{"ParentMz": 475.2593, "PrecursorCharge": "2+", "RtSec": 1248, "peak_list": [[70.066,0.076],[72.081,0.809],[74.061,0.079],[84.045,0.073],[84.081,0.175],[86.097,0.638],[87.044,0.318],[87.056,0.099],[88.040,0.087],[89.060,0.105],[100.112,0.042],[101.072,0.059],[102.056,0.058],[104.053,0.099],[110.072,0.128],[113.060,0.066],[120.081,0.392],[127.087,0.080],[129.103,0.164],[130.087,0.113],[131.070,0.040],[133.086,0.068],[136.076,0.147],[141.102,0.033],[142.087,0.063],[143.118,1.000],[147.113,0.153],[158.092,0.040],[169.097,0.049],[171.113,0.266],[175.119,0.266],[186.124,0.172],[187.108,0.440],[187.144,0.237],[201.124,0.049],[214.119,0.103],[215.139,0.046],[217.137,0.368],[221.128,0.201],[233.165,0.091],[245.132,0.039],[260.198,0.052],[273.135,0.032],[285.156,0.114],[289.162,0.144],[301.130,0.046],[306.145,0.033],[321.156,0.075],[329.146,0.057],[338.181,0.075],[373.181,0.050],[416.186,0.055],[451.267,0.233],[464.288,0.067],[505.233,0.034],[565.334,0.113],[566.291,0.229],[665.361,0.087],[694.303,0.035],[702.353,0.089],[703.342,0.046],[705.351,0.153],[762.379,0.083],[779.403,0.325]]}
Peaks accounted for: {"143.118": "a2", "72.081": "imm V", "86.097": "imm L/I", "779.403": "y6", "171.113": "b2", "175.119": "y1", "451.267": "y3", "566.291": "y4", "186.124": "int VN-CO", "136.076": "imm Y", "285.156": "b3", "214.119": "int VN", "87.056": "imm N", "88.040": "imm D", "665.361": "y5", "762.379": "y6-NH3", "338.181": "y2", "321.156": "y2-NH3", "329.146": "int NVD", "158.092": "y1-NH3"}
First choice: AVNVDIYR
Estimated probability: 0.99
Modifications: none; Chemical formula: C42H68N12O13; Monoisotopic mass: 948.5029 Da; Error: +1.2 ppm; Explained intensity: 50%; Backbone bonds with an ion: 6 of 7; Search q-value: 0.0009; Protein match: GH11385p (Irc, Q9VEP8); Protein positions: 409-416

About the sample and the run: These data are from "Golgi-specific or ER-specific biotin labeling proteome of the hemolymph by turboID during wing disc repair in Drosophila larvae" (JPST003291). The biological source of the sample is Drosophila melanogaster. Larval hemolymph was collected; biotinylated proteins were captured on NeutrAvidin beads, trypsin-digested and desalted on SDB tips. Peptides ran on EASY-nLC 1200 with a C18 nano column and Q Exactive in data-dependent mode, with label-free quantification. Sample details: material: larval hemolymph; genotype: fat body Mgat2-V5-TurboID (Golgi-targeted); treatment: wing disc ablation. For digestion, trypsin was used. Note that the data were acquired on Q Exactive with HCD fragmentation.